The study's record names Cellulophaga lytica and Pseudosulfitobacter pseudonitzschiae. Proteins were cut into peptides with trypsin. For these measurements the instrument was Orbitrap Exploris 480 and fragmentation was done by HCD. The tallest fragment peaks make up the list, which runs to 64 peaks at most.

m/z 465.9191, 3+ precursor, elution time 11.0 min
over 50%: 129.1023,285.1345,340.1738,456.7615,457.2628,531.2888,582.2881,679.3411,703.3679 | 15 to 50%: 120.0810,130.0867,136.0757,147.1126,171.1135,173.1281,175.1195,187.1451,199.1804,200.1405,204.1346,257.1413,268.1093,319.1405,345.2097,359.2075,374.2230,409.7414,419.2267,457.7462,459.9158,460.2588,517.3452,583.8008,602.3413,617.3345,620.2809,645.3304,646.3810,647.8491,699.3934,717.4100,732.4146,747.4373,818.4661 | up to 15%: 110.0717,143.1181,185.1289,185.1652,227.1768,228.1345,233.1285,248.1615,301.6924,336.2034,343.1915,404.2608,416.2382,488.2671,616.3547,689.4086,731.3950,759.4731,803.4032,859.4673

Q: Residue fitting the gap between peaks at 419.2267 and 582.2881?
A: Between the peaks lies a gap of 163.0614, matching tyrosine (Y), for which the residue mass is 163.0633.

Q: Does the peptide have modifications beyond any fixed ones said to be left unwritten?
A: No, there is none to report.

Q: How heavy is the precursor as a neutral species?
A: Using (m/z − 1.00728) × 3, the mass is 1394.735 Da.

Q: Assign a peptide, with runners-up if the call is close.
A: TKRPFSPYGNTK - 99%

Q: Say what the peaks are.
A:
y1: 147.1126
y2: 248.1615
y4: 419.2267
y5: 582.2881
y6: 679.3411
y6²⁺: 340.1738
y10²⁺: 583.8008
y11²⁺: 647.8491
b6: 717.4100
b6²⁺: 359.2075
y1-H2O: 129.1023
y1-NH3: 130.0867
b6-H2O: 699.3934
a6: 689.4086
p-H2O³⁺: 459.9158
imm F: 120.0810
imm Y: 136.0757

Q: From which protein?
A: UDP-glucose 4-epimerase (Celly_2357, F0RGX1, Cellulophaga lytica), residues 146 to 157.

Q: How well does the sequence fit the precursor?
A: Taking 465.9175 as the calculated m/z, the error equals +3.4 ppm.

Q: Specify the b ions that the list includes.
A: b6.